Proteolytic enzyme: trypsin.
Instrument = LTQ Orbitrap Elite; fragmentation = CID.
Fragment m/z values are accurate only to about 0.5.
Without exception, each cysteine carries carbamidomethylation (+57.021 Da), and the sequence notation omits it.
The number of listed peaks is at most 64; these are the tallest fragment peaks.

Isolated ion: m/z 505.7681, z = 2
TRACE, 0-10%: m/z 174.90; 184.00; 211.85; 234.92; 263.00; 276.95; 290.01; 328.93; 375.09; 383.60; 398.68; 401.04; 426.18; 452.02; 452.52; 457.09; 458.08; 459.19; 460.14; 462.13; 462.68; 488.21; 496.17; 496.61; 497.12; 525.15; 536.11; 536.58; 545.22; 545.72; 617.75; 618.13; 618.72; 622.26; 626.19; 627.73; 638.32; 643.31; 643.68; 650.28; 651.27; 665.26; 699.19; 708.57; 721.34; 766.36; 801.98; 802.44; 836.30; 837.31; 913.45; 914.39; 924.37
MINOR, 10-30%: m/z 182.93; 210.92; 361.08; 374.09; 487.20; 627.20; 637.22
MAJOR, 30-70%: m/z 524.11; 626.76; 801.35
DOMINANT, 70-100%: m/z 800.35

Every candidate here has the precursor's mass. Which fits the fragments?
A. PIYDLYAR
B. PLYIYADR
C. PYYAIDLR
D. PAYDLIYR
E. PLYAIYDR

Option B.

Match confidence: 0.99
Assigned peaks:
| m/z | ion |
|---|---|
| 174.90 | y1 |
| 182.93 | a2 |
| 210.92 | b2 |
| 361.08 | y3 |
| 374.09 | b3 |
| 375.09 | b3 M+1 |
| 459.19 | a4 |
| 487.20 | b4 |
| 488.21 | b4 M+1 |
| 524.11 | y4 |
| 525.15 | y4 M+1 |
| 637.22 | y5 |
| 638.32 | y5 M+1 |
| 650.28 | b5 |
| 651.27 | b5 M+1 |
| 800.35 | y6 |
| 801.35 | y6 M+1 |
| 836.30 | b7 |
| 837.31 | b7 M+1 |
| 913.45 | y7 |
| 914.39 | y7 M+1 |